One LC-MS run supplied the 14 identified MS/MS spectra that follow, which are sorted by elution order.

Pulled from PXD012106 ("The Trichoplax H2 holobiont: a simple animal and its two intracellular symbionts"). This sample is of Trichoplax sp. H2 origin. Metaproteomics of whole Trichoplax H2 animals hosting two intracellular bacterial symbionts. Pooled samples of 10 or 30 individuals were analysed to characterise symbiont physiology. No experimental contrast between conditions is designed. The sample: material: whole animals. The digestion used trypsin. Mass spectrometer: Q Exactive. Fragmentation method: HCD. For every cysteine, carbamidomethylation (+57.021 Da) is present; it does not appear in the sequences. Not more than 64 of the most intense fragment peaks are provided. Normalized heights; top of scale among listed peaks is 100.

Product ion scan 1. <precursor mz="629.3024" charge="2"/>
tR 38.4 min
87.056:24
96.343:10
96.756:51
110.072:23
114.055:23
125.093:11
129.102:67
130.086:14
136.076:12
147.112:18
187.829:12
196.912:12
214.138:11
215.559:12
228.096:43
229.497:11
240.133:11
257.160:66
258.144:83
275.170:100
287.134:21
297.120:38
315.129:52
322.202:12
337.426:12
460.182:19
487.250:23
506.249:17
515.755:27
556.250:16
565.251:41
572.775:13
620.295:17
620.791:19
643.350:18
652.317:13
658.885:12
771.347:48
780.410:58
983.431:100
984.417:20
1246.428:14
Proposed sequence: [Acetyl]-ANSYHRPDQK, 99%
Elemental formula: C53H80N18O18 | Share of listed intensity explained: 78%
Interpreted peaks: y(1) (147.112), y(2) (275.170), y(4) (487.250), y(5) (643.350), y(6) (780.410), y(8)²⁺ (515.755), y(9)²⁺ (572.775), b(1) (114.055), b(2) (228.096), b(3) (315.129), b(6) (771.347), b(8) (983.431), b(9)²⁺ (556.250), y(1)-H2O (129.102), y(1)-NH3 (130.086), y(2)-H2O (257.160), y(2)-NH3 (258.144), b(3)-H2O (297.120), b(4)-H2O (460.182), a(3) (287.134), parent-H2O²⁺ (620.295), parent-NH3²⁺ (620.791), int(HRPD) (506.249), N immonium (87.056), H immonium (110.072), Y immonium (136.076)

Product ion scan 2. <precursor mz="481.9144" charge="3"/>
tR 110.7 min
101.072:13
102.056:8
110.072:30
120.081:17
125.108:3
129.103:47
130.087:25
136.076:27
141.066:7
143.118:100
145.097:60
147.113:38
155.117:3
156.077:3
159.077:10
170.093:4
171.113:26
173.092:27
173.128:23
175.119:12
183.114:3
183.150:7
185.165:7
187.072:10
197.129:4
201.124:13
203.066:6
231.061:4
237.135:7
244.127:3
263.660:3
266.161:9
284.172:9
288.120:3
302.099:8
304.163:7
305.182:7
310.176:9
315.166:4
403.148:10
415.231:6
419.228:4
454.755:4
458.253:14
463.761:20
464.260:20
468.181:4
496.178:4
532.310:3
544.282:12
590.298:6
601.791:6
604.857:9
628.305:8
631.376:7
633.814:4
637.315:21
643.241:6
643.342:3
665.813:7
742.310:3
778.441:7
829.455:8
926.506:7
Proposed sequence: AVADGDHFVLNGTK, 99%
Elemental formula: C63H98N18O21 | Share of listed intensity explained: 49%
Interpreted peaks: y(1) (147.113), y(3) (305.182), y(4) (419.228), y(5) (532.310), y(6) (631.376), y(7) (778.441), y(8)²⁺ (458.253), y(10)²⁺ (544.282), y(11)²⁺ (601.791), y(12)²⁺ (637.315), b(2) (171.113), y(1)-H2O (129.103), y(1)-NH3 (130.087), y(12)-H2O²⁺ (628.305), a(2) (143.118), int(GT-H2O) (141.066), int(GT) (159.077), int(AD) (187.072), H immonium (110.072), F immonium (120.081)

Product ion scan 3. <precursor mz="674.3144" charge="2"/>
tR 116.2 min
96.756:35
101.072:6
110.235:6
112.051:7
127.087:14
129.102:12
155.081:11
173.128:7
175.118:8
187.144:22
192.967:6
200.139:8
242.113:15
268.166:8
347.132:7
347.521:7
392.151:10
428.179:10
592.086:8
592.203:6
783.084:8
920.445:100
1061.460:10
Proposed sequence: GPSGEPSISEMTR, 90%
Elemental formula: C54H90N16O22S | Share of listed intensity explained: 47%
Interpreted peaks: y(1) (175.118), y(8) (920.445), b(2) (155.081), b(3) (242.113), b(5) (428.179), a(2) (127.087)

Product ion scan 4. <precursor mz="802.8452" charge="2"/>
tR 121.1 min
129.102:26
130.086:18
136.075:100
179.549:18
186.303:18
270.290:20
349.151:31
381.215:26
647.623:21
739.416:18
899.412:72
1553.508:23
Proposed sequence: QGYQDNPEYESFK, 90%
Elemental formula: C71H97N17O26 | Share of listed intensity explained: 70%
Interpreted peaks: y(3) (381.215), y(7) (899.412), b(3) (349.151), y(1)-H2O (129.102), y(1)-NH3 (130.086), Y immonium (136.075)

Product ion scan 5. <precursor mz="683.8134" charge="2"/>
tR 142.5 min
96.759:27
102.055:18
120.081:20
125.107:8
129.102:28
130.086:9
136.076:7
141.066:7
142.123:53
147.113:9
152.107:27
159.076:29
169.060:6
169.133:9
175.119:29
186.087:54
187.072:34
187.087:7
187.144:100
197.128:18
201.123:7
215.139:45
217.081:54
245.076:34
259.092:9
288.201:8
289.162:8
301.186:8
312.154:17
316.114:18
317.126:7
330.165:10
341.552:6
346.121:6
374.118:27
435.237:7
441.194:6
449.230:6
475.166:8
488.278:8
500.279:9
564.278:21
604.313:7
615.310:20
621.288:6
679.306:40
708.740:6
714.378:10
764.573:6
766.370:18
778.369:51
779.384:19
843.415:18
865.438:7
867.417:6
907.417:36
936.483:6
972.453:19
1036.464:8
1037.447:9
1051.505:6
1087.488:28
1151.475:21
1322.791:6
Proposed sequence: DAEDAVYDLNNK, 90%
Elemental formula: C57H87N15O24 | Share of listed intensity explained: 17%
Interpreted peaks: y(1) (147.113), y(4) (488.278), y(6) (766.370), y(7) (865.438), y(8) (936.483), y(9) (1051.505), b(2) (187.072), b(3) (316.114), y(1)-H2O (129.102), y(1)-NH3 (130.086), b(2)-H2O (169.060), a(2) (159.076), E immonium (102.055), Y immonium (136.076)

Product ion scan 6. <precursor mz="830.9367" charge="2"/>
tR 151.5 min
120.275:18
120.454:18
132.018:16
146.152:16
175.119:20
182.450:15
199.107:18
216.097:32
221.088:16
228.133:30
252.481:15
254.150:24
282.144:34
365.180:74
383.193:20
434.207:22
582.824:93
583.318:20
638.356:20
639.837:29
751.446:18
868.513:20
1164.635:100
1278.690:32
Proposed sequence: [Gln->pyro-Glu]-QAVTNPTNTLYATKR, 90%
Elemental formula: C72H117N21O24 | Share of listed intensity explained: 71%
Interpreted peaks: y(1) (175.119), y(5) (638.356), y(6) (751.446), y(10) (1164.635), y(10)²⁺ (582.824), y(11) (1278.690), y(11)²⁺ (639.837), b(3) (282.144), b(4) (383.193), b(4)-H2O (365.180), a(3) (254.150), int(PT) (199.107), int(TN) (216.097)

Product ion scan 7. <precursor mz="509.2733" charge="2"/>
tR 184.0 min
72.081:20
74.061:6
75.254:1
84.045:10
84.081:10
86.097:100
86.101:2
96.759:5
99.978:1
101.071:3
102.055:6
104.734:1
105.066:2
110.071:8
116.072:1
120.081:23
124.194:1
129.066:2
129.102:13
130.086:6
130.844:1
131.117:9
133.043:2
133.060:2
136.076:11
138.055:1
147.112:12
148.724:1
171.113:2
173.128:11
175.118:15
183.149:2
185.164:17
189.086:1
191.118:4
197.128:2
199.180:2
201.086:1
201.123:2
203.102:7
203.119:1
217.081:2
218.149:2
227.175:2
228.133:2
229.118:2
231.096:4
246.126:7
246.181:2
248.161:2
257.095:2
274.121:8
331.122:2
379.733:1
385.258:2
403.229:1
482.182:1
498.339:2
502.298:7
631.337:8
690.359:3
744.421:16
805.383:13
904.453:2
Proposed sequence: ICLEVLDR, 99%
Elemental formula: C43H76N12O14S | Share of listed intensity explained: 49%
Interpreted peaks: y(1) (175.118), y(3) (403.229), y(4) (502.298), y(5) (631.337), y(6) (744.421), y(7) (904.453), b(2) (274.121), a(2) (246.126), int(EV-CO) (201.123), int(EV) (229.118), V immonium (72.081), E-H2O immonium (84.045), L/I immonium (86.097), E immonium (102.055), C(cam) immonium (133.043)

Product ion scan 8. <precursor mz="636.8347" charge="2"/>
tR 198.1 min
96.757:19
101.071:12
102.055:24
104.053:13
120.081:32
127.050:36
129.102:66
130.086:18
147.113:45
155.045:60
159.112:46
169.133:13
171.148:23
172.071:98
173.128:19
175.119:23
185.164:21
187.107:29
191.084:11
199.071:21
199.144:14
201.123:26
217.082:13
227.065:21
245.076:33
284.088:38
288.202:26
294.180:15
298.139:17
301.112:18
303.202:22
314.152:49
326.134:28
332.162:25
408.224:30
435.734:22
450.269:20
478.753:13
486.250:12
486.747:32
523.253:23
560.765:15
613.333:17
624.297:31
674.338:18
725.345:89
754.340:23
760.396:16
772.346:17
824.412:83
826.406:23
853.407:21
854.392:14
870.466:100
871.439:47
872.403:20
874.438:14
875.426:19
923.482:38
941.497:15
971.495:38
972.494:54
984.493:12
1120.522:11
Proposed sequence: MSLAPVAGELER, 90%
Elemental formula: C54H93N15O18S | Share of listed intensity explained: 18%
Interpreted peaks: y(1) (175.119), y(6) (674.338), y(8) (870.466), y(8)²⁺ (435.734), y(9) (941.497), b(3) (332.162), y(9)-H2O (923.482), b(3)-H2O (314.152), a(2) (191.084), E immonium (102.055), M immonium (104.053)
Probably mixed in: GNEPNFYFGVK, charge 2, m/z 636.31; its peaks: y(1) (147.113), b(2) (172.071), b(3) (301.112), y(3) (303.202), y(4) (450.269), y(5) (613.333), y(6) (760.396), y(7) (874.438), y(8) (971.495)

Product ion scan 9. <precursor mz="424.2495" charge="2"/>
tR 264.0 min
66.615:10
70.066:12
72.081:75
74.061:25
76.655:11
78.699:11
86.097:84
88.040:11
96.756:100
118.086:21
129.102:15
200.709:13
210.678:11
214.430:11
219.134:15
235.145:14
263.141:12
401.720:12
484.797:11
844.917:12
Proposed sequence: YVVPGITV, 90%
Elemental formula: C41H66N8O11 | Share of listed intensity explained: 53%
Interpreted peaks: y(1) (118.086), y(2) (219.134), b(2) (263.141), a(2) (235.145), P immonium (70.066), V immonium (72.081), T immonium (74.061), L/I immonium (86.097)

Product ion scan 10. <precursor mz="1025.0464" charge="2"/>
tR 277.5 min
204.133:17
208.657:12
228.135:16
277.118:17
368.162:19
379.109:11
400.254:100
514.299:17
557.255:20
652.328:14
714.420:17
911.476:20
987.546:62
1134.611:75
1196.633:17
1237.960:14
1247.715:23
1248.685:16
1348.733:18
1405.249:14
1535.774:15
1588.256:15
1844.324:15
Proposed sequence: INPSSTTTIFSSVSLNPVGK, 90%
Elemental formula: C90H149N23O31 | Share of listed intensity explained: 67%
Interpreted peaks: y(2) (204.133), y(4) (400.254), y(5) (514.299), y(7) (714.420), y(10) (987.546), y(11) (1134.611), y(12) (1247.715), y(13) (1348.733), y(18)²⁺ (911.476), b(2) (228.135), b(15) (1535.774)

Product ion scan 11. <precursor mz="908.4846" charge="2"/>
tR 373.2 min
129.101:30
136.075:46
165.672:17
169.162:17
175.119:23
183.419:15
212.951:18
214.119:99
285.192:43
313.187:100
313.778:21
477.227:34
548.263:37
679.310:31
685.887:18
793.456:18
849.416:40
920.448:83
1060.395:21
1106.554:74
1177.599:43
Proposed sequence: GGVVVNLASVAGLMAGEGSK, 90%
Elemental formula: C77H134N22O26S | Share of listed intensity explained: 74%
Interpreted peaks: y(5) (477.227), y(6) (548.263), y(7) (679.310), y(9) (849.416), y(10) (920.448), y(12) (1106.554), y(13) (1177.599), b(3) (214.119), b(4) (313.187), y(1)-H2O (129.101), a(4) (285.192)

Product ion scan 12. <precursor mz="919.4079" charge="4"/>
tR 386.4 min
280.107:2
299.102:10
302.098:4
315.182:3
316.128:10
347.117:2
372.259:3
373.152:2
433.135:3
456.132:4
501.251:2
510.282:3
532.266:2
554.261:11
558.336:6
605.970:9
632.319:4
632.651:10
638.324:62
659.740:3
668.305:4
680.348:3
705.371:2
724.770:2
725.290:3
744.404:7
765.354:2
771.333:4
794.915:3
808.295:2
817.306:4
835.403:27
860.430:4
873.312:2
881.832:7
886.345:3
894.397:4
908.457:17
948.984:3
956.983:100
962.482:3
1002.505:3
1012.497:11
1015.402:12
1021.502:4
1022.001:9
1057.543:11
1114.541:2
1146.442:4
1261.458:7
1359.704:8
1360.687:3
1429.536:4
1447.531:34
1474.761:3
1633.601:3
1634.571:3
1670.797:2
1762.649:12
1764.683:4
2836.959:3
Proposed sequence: KPEDWDDEMDGEWEPPMIDNPEFKGEWKPK, 99%
Elemental formula: C165H232N38O54S2 | Share of listed intensity explained: 77%
Interpreted peaks: y(3) (372.259), y(4) (558.336), y(6) (744.404), y(8)²⁺ (510.282), y(11) (1359.704), y(11)²⁺ (680.348), y(15)²⁺ (908.457), y(15)³⁺ (605.970), y(16)²⁺ (956.983), y(16)³⁺ (638.324), y(17)²⁺ (1021.502), y(18)²⁺ (1114.541), b(6) (771.333), b(7) (886.345), b(8) (1015.402), b(9) (1146.442), b(10) (1261.458), b(11)²⁺ (659.740), b(12) (1447.531), b(13) (1633.601), b(13)²⁺ (817.306), b(14) (1762.649), b(14)²⁺ (881.832), y(17)-H2O²⁺ (1012.497), b(12)-H2O (1429.536), b(13)-H2O²⁺ (808.295), b(14)-NH3²⁺ (873.312), int(DGE) (302.098), int(WK) (315.182), int(EW) (316.128), int(GEW) (373.152), int(EMDG) (433.135), int(PPMID) (554.261), int(PPMIDN) (668.305), y(17)²⁺+i (1022.001)

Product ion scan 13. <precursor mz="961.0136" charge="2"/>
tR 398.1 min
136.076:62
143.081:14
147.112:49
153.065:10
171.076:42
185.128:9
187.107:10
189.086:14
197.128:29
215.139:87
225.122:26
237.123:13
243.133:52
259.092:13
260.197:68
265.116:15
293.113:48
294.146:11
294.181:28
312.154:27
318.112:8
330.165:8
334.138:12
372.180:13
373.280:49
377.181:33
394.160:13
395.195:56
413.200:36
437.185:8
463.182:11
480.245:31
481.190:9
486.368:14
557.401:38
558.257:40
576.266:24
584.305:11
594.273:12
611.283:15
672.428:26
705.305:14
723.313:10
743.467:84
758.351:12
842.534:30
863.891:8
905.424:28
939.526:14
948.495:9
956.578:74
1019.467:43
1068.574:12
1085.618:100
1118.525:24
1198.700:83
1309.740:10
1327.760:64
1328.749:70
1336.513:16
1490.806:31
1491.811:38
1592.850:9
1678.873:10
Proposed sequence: ELSTYELENVADALILK, 99%
Elemental formula: C86H141N19O30 | Share of listed intensity explained: 68%
Interpreted peaks: y(1) (147.112), y(2) (260.197), y(3) (373.280), y(4) (486.368), y(5) (557.401), y(6) (672.428), y(7) (743.467), y(8) (842.534), y(9) (956.578), y(10) (1085.618), y(11) (1198.700), y(12) (1327.760), y(13) (1490.806), y(15) (1678.873), b(2) (243.133), b(3) (330.165), b(5) (594.273), b(6) (723.313), y(12)-H2O (1309.740), b(2)-H2O (225.122), b(3)-H2O (312.154), b(4)-H2O (413.200), b(5)-H2O (576.266), b(6)-H2O (705.305), a(2) (215.139), int(ST-H2O) (171.076), int(AL) (185.128), int(ST) (189.086), int(TY-CO) (237.123), int(TY) (265.116), int(YE) (293.113), int(TYE) (394.160), int(STYE) (481.190), Y immonium (136.076), y(13)+i (1491.811)

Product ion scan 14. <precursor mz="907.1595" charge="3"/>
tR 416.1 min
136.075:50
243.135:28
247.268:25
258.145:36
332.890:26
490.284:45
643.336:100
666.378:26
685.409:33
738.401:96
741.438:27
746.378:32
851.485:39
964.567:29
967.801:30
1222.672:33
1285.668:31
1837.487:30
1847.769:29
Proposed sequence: SALEVLKSDENVIVEEILFTTLEK, 90%
Elemental formula: C122H203N27O42 | Share of listed intensity explained: 62%
Interpreted peaks: y(4) (490.284), y(6) (738.401), y(7) (851.485), y(8) (964.567), y(10) (1222.672), b(7) (741.438), b(12) (1285.668), b(12)²⁺ (643.336), y(2)-H2O (258.145), int(LE) (243.135)